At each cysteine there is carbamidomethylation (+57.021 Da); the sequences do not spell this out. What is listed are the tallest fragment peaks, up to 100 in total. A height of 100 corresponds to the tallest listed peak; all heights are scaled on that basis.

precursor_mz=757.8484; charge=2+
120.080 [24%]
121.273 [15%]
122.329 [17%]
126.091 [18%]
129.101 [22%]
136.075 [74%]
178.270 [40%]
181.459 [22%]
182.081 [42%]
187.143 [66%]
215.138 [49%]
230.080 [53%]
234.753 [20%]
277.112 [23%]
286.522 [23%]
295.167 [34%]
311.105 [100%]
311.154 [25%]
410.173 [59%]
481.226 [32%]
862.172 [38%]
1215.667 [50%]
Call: YM[+15.9949]VFYNDGLTLY
Estimated probability: 0.75
What each peak is: 311.105: b2, 136.075: immonium Y, 410.173: b3, 182.081: y1, 295.167: y2, 120.080: immonium F

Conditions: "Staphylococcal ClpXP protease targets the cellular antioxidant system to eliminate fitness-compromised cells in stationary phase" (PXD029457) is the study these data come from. Species: Staphylococcus aureus. The digestion used trypsin. Instrument used: Orbitrap Fusion Lumos.